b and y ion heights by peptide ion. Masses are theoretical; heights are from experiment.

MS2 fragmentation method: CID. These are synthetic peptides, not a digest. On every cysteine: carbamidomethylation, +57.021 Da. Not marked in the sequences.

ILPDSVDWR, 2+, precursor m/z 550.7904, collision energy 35
175.119 , 1 [y1]
227.175 , 8 [b2]
288.150 , 1 [y4^2]
324.228 , 1 [b3]
331.666 , 1 [y5^2]
361.198 , 4 [y2]
389.180 , 1 [y6^2]
437.706 , 100 [y7^2]
476.225 , 1 [y3]
494.248 , 1 [y8^2]
526.287 , 1 [b5]
575.294 , 1 [y4]
625.356 , 1 [b6]
662.326 , 1 [y5]
740.383 , 2 [b7]
777.353 , 1 [y6]
874.405 , 36 [y7]
926.462 , 1 [b8]
987.489 , 1 [y8]

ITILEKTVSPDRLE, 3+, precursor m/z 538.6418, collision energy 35
209.126 , 1 [y3^2]
215.139 , 6 [b2]
261.145 , 1 [y2]
315.166 , 10 [y5^2]
328.223 , 1 [b3]
349.726 , 1 [b6^2]
358.682 , 10 [y6^2]
400.250 , 1 [b7^2]
408.217 , 2 [y7^2]
417.246 , 1 [y3]
441.307 , 4 [b4]
449.784 , 2 [b8^2]
458.740 , 1 [y8^2]
493.300 , 5 [b9^2]
522.788 , 2 [y9^2]
532.273 , 1 [y4]
570.350 , 2 [b5]
587.309 , 13 [y10^2]
599.340 , 1 [b11^2]
629.325 , 15 [y5]
643.851 , 17 [y11^2]
677.390 , 1 [b12^2]
698.445 , 1 [b6]
700.393 , 100 [y12^2]
716.357 , 11 [y6]
733.932 , 2 [b13^2]
750.917 , 18 [y13^2]
799.492 , 2 [b7]
815.426 , 1 [y7]
898.561 , 3 [b8]
916.473 , 1 [y8]
985.593 , 2 [b9]
1044.568 , 1 [y9]
1173.611 , 1 [y10]
1197.672 , 1 [b11]
1353.774 , 1 [b12]

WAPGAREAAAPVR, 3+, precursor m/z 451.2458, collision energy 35
175.119 , 1 [y1]
186.124 , 1 [y3^2]
221.642 , 1 [y4^2]
258.124 , 12 [b2]
274.187 , 1 [y2]
292.679 , 1 [y6^2]
320.172 , 1 [b6^2]
355.176 , 1 [b3]
357.201 , 1 [y7^2]
371.240 , 1 [y3]
384.693 , 1 [b7^2]
412.198 , 1 [b4]
420.212 , 1 [b8^2]
435.251 , 1 [y8^2]
442.277 , 1 [y4]
470.770 , 1 [y9^2]
483.235 , 1 [b5]
491.249 , 1 [b10^2]
499.281 , 2 [y10^2]
513.314 , 1 [y5]
539.775 , 1 [b11^2]
547.807 , 100 [y11^2]
583.325 , 3 [y12^2]
584.352 , 1 [y6]
589.309 , 1 [b12^2]
713.394 , 1 [y7]
768.379 , 1 [b7]
839.416 , 1 [b8]
910.453 , 1 [b9]
981.490 , 1 [b10]

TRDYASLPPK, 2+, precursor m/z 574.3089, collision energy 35
244.166 , 11 [y2]
258.156 , 2 [b2]
271.171 , 1 [y5^2]
304.145 , 1 [b5^2]
341.218 , 58 [y3]
373.183 , 4 [b3]
388.221 , 1 [y7^2]
404.203 , 2 [b7^2]
452.730 , 2 [b8^2]
454.302 , 3 [y4]
501.256 , 2 [b9^2]
523.785 , 1 [y9^2]
536.246 , 1 [b4]
541.334 , 5 [y5]
607.283 , 2 [b5]
612.372 , 1 [y6]
694.315 , 6 [b6]
775.435 , 6 [y7]
807.400 , 100 [b7]
890.462 , 5 [y8]
904.452 , 5 [b8]
1001.505 , 1 [b9]

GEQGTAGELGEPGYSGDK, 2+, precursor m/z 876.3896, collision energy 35
315.130 , 1 [b3]
319.161 , 2 [y3]
372.151 , 1 [b4]
406.193 , 6 [y4]
455.201 , 2 [y9^2]
473.199 , 1 [b5]
511.743 , 1 [y10^2]
544.236 , 5 [b6]
569.257 , 2 [y5]
601.258 , 2 [b7]
626.278 , 2 [y6]
640.294 , 2 [y13^2]
719.328 , 1 [y15^2]
723.331 , 100 [y7]
730.300 , 7 [b8]
783.358 , 13 [y16^2]
843.384 , 16 [b9]
847.879 , 1 [y17^2]
852.373 , 13 [y8]
900.406 , 5 [b10]
909.395 , 39 [y9]
1022.479 , 21 [y10]
1029.448 , 50 [b11]
1126.501 , 1 [b12]
1151.521 , 6 [y11]
1183.523 , 1 [b13]
1208.543 , 34 [y12]
1279.580 , 13 [y13]
1346.586 , 9 [b14]
1380.628 , 2 [y14]
1433.618 , 5 [b15]
1437.649 , 8 [y15]
1490.639 , 1 [b16]
1565.708 , 1 [y16]
1605.666 , 2 [b17]

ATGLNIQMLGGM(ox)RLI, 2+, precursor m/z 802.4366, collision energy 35
230.114 , 1 [b3]
245.186 , 1 [y2]
343.198 , 3 [b4]
388.228 , 1 [y7^2]
401.287 , 10 [y3]
453.749 , 1 [y8^2]
457.241 , 4 [b5]
517.778 , 1 [y9^2]
548.323 , 5 [y4]
570.325 , 13 [b6]
574.320 , 1 [y10^2]
605.344 , 25 [y5]
631.341 , 2 [y11^2]
662.365 , 100 [y6]
680.347 , 56 [b13^2]
687.883 , 4 [y12^2]
698.383 , 8 [b7]
716.394 , 10 [y13^2]
736.889 , 50 [b14^2]
775.449 , 35 [y7]
829.424 , 8 [b8]
906.490 , 40 [y8]
942.508 , 24 [b9]
999.529 , 11 [b10]
1034.549 , 56 [y9]
1056.551 , 2 [b11]
1147.633 , 15 [y10]
1203.586 , 6 [b12]
1261.676 , 18 [y11]
1359.687 , 2 [b13]
1374.760 , 1 [y12]
1431.781 , 1 [y13]
1472.771 , 1 [b14]

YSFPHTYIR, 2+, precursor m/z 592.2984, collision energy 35
175.119 , 1 [y1]
251.103 , 4 [b2]
276.661 , 1 [y4^2]
288.203 , 2 [y2]
316.645 , 1 [b5^2]
345.190 , 34 [y5^2]
393.716 , 45 [y6^2]
398.171 , 1 [b3]
448.701 , 1 [b7^2]
451.266 , 9 [y3]
467.251 , 42 [y7^2]
495.224 , 1 [b4]
505.243 , 1 [b8^2]
510.767 , 14 [y8^2]
552.314 , 20 [y4]
632.283 , 4 [b5]
689.373 , 14 [y5]
733.330 , 2 [b6]
786.426 , 100 [y6]
896.394 , 1 [b7]
933.494 , 10 [y7]
1009.478 , 4 [b8]
1020.526 , 2 [y8]

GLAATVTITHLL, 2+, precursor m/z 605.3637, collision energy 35
171.113 , 1 [b2]
242.150 , 5 [b3]
245.186 , 14 [y2]
313.187 , 7 [b4]
349.216 , 1 [y6^2]
382.245 , 21 [y3]
398.750 , 1 [y7^2]
414.235 , 9 [b5]
449.274 , 1 [y8^2]
483.274 , 76 [b10^2]
483.293 , 76 [y4]
513.303 , 18 [b6]
520.311 , 3 [y10^2]
539.816 , 53 [b11^2]
576.853 , 9 [y11^2]
596.377 , 100 [y5]
614.351 , 2 [b7]
697.424 , 50 [y6]
727.435 , 10 [b8]
796.493 , 21 [y7]
828.483 , 9 [b9]
897.540 , 20 [y8]
965.541 , 54 [b10]
968.578 , 7 [y9]
1039.615 , 5 [y10]
1078.625 , 13 [b11]

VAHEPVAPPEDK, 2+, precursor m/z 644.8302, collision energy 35
262.140 , 5 [y2]
308.172 , 18 [b3]
352.690 , 1 [b7^2]
391.182 , 1 [y3]
401.216 , 1 [b8^2]
426.727 , 1 [y8^2]
437.214 , 46 [b4]
488.235 , 3 [y4]
491.248 , 1 [y9^2]
514.264 , 1 [b10^2]
534.267 , 2 [b5]
559.777 , 71 [y10^2]
585.288 , 35 [y5]
595.296 , 5 [y11^2]
633.336 , 4 [b6]
656.325 , 6 [y6]
704.373 , 31 [b7]
755.393 , 2 [y7]
801.425 , 1 [b8]
852.446 , 100 [y8]
898.478 , 1 [b9]
981.489 , 20 [y9]
1027.521 , 10 [b10]
1118.548 , 2 [y10]
1142.548 , 4 [b11]
1189.585 , 1 [y11]

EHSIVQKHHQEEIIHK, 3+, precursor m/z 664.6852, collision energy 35
199.132 , 1 [y3^2]
234.116 , 2 [b4^2]
267.109 , 18 [b2]
283.650 , 1 [b5^2]
284.172 , 8 [y2]
320.195 , 2 [y5^2]
354.141 , 5 [b3]
384.716 , 3 [y6^2]
397.256 , 2 [y3]
467.225 , 4 [b4]
480.257 , 1 [b8^2]
510.340 , 9 [y4]
517.275 , 34 [y8^2]
548.786 , 14 [b9^2]
566.293 , 3 [b5]
585.804 , 31 [y9^2]
612.815 , 5 [b10^2]
639.382 , 10 [y5]
649.852 , 14 [y10^2]
677.337 , 4 [b11^2]
694.352 , 4 [b6]
713.881 , 12 [y11^2]
741.858 , 8 [b12^2]
763.415 , 47 [y12^2]
768.425 , 8 [y6]
798.400 , 6 [b13^2]
819.957 , 10 [y13^2]
822.447 , 5 [b7]
854.942 , 59 [b14^2]
863.473 , 100 [y14^2]
896.484 , 13 [y7]
923.471 , 77 [b15^2]
959.506 , 4 [b8]
1033.542 , 7 [y8]
1096.565 , 1 [b9]
1298.696 , 1 [y10]
1353.666 , 1 [b11]